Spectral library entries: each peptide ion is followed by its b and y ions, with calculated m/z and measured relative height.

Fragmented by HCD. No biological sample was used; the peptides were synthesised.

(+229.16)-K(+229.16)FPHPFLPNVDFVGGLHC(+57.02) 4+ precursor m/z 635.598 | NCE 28
179.048(5)(y1) 316.107(23)(y2) 321.655(8)(y6++) 395.189(3)(y7++) 404.915(17)(b6+++)
442.609(33)(b7+++) 484.808(27)(b4++) 486.213(6)(y4) 512.975(51)(b9+++) 543.234(84)(y5)
545.997(17)(b10+++) 584.340(100)(b11+++) 606.868(21)(b6++) 607.785(19)(y11++) 633.362(15)(b12+++)
642.303(42)(y6) 663.410(91)(b7++) 768.958(52)(b9++) 789.371(31)(y7) 818.492(14)(b10++)
876.006(71)(b11++) 904.398(35)(y8) 949.540(21)(b12++) 968.608(5)(b4) 1003.467(5)(y9)
1117.510(4)(y10) 1214.562(6)(y11)

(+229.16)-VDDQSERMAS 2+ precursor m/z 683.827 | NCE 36
106.050(3)(y1) 177.087(9)(y2) 308.127(4)(y3) 329.239(31)(b1) 444.266(55)(b2)
464.229(29)(y4) 530.267(66)(b7++) 559.292(100)(b3) 593.271(5)(y5) 595.787(16)(b8++)
631.306(35)(b9++) 680.303(7)(y6) 687.351(27)(b4) 774.383(16)(b5) 808.362(57)(y7)
903.426(15)(b6) 923.389(29)(y8) 1038.416(17)(y9)

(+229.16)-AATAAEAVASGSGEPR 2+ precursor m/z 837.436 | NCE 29
175.119(2)(y1) 272.172(100)(y2) 301.207(25)(b1) 372.244(24)(b2) 473.292(16)(b3)
544.329(19)(b4) 602.289(6)(y6) 615.366(18)(b5) 689.321(10)(y7) 744.409(26)(b6)
760.358(19)(y8) 815.446(43)(b7) 859.427(10)(y9) 914.514(25)(b8) 930.464(26)(y10)
985.552(17)(b9) 1059.506(14)(y11) 1072.584(6)(b10) 1130.544(20)(y12) 1201.581(17)(y13)
1216.637(2)(b12) 1273.659(2)(b13) 1302.628(20)(y14) 1373.666(22)(y15) 1402.701(55)(b14)
1499.754(2)(b15)

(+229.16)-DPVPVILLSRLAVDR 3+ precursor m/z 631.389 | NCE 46
175.119(100)(y1) 290.146(5)(y2) 345.197(82)(b1) 389.214(3)(y3) 408.738(2)(y7++)
442.250(24)(b2) 460.251(6)(y4) 465.280(1)(y8++) 521.822(1)(y9++) 541.318(61)(b3)
573.336(7)(y5) 578.364(2)(y10++) 638.371(4)(b4) 660.416(1)(b10++) 676.425(15)(y12++)
737.440(21)(b5) 774.485(12)(y14++) 850.524(7)(b6) 859.524(1)(b14++) 963.608(2)(b7)